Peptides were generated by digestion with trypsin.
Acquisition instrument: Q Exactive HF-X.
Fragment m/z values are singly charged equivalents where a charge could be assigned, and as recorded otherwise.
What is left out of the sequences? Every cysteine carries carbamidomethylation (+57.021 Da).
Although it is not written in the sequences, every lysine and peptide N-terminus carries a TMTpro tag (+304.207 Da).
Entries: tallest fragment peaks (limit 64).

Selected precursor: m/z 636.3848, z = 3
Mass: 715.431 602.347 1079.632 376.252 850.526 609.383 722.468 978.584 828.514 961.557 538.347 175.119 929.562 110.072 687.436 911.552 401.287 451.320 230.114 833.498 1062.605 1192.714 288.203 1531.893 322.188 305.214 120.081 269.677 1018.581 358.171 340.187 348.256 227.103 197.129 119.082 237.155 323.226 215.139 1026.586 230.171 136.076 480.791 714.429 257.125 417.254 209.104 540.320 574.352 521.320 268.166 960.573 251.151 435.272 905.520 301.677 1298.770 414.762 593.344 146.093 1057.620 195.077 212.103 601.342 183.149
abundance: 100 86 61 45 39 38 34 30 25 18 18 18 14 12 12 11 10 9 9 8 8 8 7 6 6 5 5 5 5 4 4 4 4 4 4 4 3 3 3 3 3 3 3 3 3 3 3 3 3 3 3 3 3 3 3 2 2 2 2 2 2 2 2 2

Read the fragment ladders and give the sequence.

Neutral mass 1906.133 Da (precursor m/z 636.3848, 3+).

y series from the C-terminal end, starting value H2O + H+ (19.018):
y1 175.119: +156.101 = R
y2 288.203: +113.084 = L/I
y3 401.287: +113.084 = L/I
y4 538.347: +137.060 = H
y5 609.383: +71.036 = A
y6 722.468: +113.085 = L/I
y7 850.526: +128.058 = Q
y8 978.584: +128.058 = Q
y9 1079.632: +101.048 = T
y10 1192.714: +113.082 = L/I
y(n) 1531.893: +339.179 = a gap, not read here
Step from the last y ion to MH+: 375.25 = A with the terminal +304.21

Series: b; read from: N-terminus; start: a proton (1.007):
b1 376.252: +375.245 = A with the terminal +304.21
b3 602.347: +226.095 = a gap, perhaps E + P
b4 715.431: +113.084 = L/I
b5 828.514: +113.083 = L/I
b6 929.562: +101.048 = T
b7 1057.620: +128.058 = Q
b9 1298.770: +241.150 = a gap, perhaps L/I + Q

Together the steps give A[226.095 Da]LLTQQLAHLLR, with each open stretch written as its mass. Each L may be isoleucine.

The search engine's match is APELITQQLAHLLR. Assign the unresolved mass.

- PE: calculated 226.095, observed 226.095
Its calculated mass is 1906.132 Da, and the precursor gives 1906.133.

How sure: 99%
Fragment annotation:
110.072,immonium H
175.119,y1
197.129,internal-IT-H2O
209.104,internal-AH
212.103,internal-TQ-H2O
215.139,internal-IT
227.103,internal-PE
230.114,internal-TQ
251.151,internal-HL
257.125,internal-QQ
269.677,y4²⁺
288.203,y2
305.214,cleaved tag
322.188,internal-LAH
340.187,internal-PEL
348.256,a1
358.171,internal-TQQ
376.252,b1
401.287,y3
417.254,y7-NH3²⁺
435.272,internal-LAHL
521.320,y4-NH3
538.347,y4
540.320,y9²⁺
574.352,a3
602.347,b3
609.383,y5
687.436,a4
715.431,b4
722.468,y6
828.514,b5
833.498,y7-NH3
850.526,y7
911.552,b6-H2O
929.562,b6
961.557,y8-NH3
978.584,y8
1057.620,b7
1062.605,y9-NH3
1079.632,y9
1192.714,y10
1298.770,b9
1531.893,y13